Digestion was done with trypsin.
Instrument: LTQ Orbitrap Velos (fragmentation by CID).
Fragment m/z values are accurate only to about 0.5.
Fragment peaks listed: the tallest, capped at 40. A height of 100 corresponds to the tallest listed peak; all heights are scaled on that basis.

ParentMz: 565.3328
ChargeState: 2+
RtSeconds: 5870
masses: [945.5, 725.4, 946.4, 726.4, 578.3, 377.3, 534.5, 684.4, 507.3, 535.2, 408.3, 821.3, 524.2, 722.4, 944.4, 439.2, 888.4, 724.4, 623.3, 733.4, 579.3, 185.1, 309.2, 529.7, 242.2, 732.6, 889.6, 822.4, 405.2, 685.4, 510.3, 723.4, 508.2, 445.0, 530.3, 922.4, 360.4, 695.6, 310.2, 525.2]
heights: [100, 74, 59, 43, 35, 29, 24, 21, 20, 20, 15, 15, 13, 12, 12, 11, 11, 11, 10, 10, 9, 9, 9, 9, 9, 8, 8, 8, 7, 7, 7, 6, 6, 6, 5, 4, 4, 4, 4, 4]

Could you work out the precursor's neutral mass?
1128.651 Da [(m/z − 1.00728) × 2].

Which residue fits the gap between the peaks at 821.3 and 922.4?
Difference 101.1, in line with threonine (T) (residue mass 101.0).

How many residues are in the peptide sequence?
11 residues.

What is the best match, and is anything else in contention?
ALGYFAVVTGK(+4) (confidence 0.99)

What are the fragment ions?
b2 (185.1); b3 (242.2); y3 (309.2); a4 (377.3); b4 (405.2); y4 (408.3); y5 (507.3); y5 13C (508.2); a5 (524.2); y10^2+ (529.7); y6 (578.3); y6 13C (579.3); b6 (623.3); b7 (722.4); b7 13C (723.4); y7 (725.4); y7 13C (726.4); b8 (821.3); b8 13C (822.4); y8 (888.4); b9 (922.4); y9 (945.5); y9 13C (946.4)

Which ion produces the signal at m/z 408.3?
mz=408.3; ion=y4; description=the last 4 residues (VTGK), charge 1+

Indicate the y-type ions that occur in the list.
y3, y4, y5, y6, y7, y8, y9 and y10.

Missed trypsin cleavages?
No.

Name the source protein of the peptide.
Dynamin-like GTPase OPA1, mitochondrial (OPA1, O60313), residues 495 to 505.